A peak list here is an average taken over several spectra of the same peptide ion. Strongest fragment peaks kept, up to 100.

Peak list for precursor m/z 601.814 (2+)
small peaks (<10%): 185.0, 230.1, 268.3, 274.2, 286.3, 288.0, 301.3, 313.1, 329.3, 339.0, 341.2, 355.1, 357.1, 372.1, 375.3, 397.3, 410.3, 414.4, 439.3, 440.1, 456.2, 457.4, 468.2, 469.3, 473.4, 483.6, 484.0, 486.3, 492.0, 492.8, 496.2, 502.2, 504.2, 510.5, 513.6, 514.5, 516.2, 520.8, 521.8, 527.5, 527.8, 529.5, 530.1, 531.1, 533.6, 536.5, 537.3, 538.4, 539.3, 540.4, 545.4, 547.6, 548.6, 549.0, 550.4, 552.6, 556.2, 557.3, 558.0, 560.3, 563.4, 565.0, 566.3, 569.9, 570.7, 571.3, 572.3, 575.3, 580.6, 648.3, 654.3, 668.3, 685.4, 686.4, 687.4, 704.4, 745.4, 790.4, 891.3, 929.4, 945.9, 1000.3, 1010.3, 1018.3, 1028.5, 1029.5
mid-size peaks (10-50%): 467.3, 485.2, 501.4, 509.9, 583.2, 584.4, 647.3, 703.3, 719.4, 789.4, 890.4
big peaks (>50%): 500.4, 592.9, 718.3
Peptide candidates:
* IAQTAAM[Oxidation]PEVR (secure)
PTMs: oxidation on M7
Elemental formula: C50H87N15O17S
Theoretical neutral mass: 1201.6125 Da
Bond coverage: 8 of 10
Order taken from the database: I1-A2, P8-E9
Peak labels:
274.2  y2
313.1  b3
467.3  b5-H2O
485.2  b5
486.3  b5 isotope
500.4  y4
501.4  y4 isotope
509.9  y9^2
556.2  b6
557.3  b6 isotope
592.9  parent-H2O^2
647.3  y5
648.3  y5 isotope
685.4  b7-H2O
686.4  b7-NH3
687.4  b7-NH3 isotope
703.3  b7
704.4  b7 isotope
718.3  y6
719.4  y6 isotope
789.4  y7
790.4  y7 isotope
890.4  y8
891.3  y8 isotope
1028.5  b10
1029.5  b10 isotope

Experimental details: Origin (species): Schizosaccharomyces pombe. The experiment used CID for fragmentation. Fragments were measured at unit resolution, so match them within 0.5 m/z.